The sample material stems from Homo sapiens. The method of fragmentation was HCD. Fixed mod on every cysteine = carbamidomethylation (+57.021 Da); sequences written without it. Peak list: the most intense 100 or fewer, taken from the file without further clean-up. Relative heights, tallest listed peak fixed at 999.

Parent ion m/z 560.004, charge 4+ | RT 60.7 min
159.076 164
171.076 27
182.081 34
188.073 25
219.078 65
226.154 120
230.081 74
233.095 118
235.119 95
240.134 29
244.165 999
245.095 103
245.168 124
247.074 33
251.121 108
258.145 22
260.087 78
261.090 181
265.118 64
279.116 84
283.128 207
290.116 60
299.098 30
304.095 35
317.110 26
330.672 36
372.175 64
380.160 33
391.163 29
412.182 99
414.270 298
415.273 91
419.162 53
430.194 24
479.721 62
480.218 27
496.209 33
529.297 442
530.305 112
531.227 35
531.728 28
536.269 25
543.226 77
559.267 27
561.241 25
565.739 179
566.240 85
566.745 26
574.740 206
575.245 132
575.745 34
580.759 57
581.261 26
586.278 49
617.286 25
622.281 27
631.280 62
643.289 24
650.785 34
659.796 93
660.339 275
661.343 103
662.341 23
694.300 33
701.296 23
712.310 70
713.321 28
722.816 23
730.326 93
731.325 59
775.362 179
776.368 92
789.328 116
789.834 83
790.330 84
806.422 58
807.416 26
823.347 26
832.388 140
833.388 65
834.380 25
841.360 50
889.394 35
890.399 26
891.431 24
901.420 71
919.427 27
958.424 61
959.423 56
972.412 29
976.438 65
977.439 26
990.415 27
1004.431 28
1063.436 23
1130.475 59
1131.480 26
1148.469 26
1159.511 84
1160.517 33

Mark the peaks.
y2 at 244.165 | y4 at 414.270 | y5 at 529.297 | y6 at 660.339 | y6(2+) at 330.672 | y7 at 775.362 | y8 at 832.388 | y9 at 919.427 | y10 at 976.438 | y13(2+) at 617.286 | b2 at 159.076 | b3 at 290.116 | b4 at 419.162 | b8 at 889.394 | b9 at 1004.431 | b10(2+) at 531.227 | b11 at 1148.469 | b11(2+) at 574.740 | b12(2+) at 631.280 | b13(2+) at 659.796 | b16(2+) at 789.328 | y2-18 at 226.154 | y10-18 at 958.424 | y10-18(2+) at 479.721 | y12-17 at 1159.511 | b11-18 at 1130.475 | b11-18(2+) at 565.739 | b12-18(2+) at 622.281 | b13-18(2+) at 650.785 | b14-18(2+) at 694.300 | b15-18(2+) at 722.816 | a4 at 391.163 | int DM-28 at 219.078 | int ME-28 at 233.095 | int PH at 235.119 | int GSL-18 at 240.134 | int DM at 247.074 | int GSL at 258.145 | int N[+0.9840]GS at 260.087 | int ME at 261.090 | int GDM at 304.095 | int GSGD at 317.110 | int PHH at 372.175 | int PHHVN[+0.9840]G at 643.289 | y2 iso1 at 245.168 | y4 iso1 at 415.273 | y5 iso1 at 530.305 | b10(2+) iso1 at 531.728 | b11-18(2+) iso1 at 566.240 | b11-18(2+) iso2 at 566.745 | b11(2+) iso1 at 575.245 | b11(2+) iso2 at 575.745 | y6 iso1 at 661.343 | y6 iso2 at 662.341 | y7 iso1 at 776.368 | b16(2+) iso1 at 789.834 | b16(2+) iso2 at 790.330 | y8 iso1 at 833.388 | b8 iso1 at 890.399 | y10-18 iso1 at 959.423 | y10 iso1 at 977.439 | b11-18 iso1 at 1131.480 | y12-17 iso1 at 1160.517

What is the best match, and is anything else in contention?
SAMEPHHVN[+0.9840]GSLGSGDMDGLPK
Confidence: almost certain

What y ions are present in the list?
y2, y4, y5, y6, y7, y8, y9, y10 and y13.

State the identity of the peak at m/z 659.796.
You are looking at b13(2+) at m/z 659.796, which corresponds to the first 13 residues (SAMEPHHVNGSLG), charge 2+.

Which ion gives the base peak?
Ion y2 is the peak at m/z 244.165: the last 2 residues (PK), charge 1+.